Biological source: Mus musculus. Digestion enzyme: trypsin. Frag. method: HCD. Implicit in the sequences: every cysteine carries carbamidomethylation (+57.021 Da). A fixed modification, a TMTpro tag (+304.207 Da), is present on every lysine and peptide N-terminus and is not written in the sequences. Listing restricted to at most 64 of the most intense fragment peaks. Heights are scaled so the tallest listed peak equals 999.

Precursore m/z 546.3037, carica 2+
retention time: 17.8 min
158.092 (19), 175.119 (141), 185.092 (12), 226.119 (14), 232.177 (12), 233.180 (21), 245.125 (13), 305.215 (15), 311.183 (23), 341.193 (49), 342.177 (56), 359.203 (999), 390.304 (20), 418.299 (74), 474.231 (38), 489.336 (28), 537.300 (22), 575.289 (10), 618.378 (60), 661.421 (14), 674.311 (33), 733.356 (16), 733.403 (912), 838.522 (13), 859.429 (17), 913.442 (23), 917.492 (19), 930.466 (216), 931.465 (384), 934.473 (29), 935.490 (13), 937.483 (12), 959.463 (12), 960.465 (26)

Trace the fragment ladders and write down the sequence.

The precursor m/z of 546.3037 at charge 2+ translates to a neutral mass of 1090.593 Da.

y series (read from the C-terminus; start 19.018, water plus a proton):
y1 175.119: +156.101 = R
y3 359.203: +184.084 = a gap that could be P + S
y4 474.231: +115.028 = D
y6 674.311: +200.080 = a gap that could be A + E
Last y ion to whole peptide (MH+): 417.29 = L/I with the terminal +304.21

For the b series, read from the N-terminus and start from a proton (1.007):
b1 418.299: +417.292 = L/I with the terminal +304.21
b2 489.336: +71.037 = A
b3 618.378: +129.042 = E
b4 733.403: +115.025 = D
b6 917.492: +184.089 = a gap that could be P + S
From the end of the b ladder to the whole peptide (MH+, less water): 156.10 = R

The steps fix LAED[184.089]R, where a mass stands for residues that they leave open. L is written for L/I.

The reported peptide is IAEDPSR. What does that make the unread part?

184.089 Da is PS, whose residues add up to 184.085.
Total: 1090.594 Da calculated, 1090.593 Da from the precursor.

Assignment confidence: 95%
Fragment ions:
  175.119 y1 +R
  359.203 y3 +PS
  474.231 y4 +D
  674.311 y6 +AE
  418.299 b1 +I
  489.336 b2 +A
  618.378 b3 +E
  733.403 b4 +D
  917.492 b6 +PS
  158.092 y1-17
  245.125 y2-17
  341.193 y3-18
  342.177 y3-17
  390.304 a1
  537.300 precursor-18^2
  185.092 PS internal
  305.215 tag ion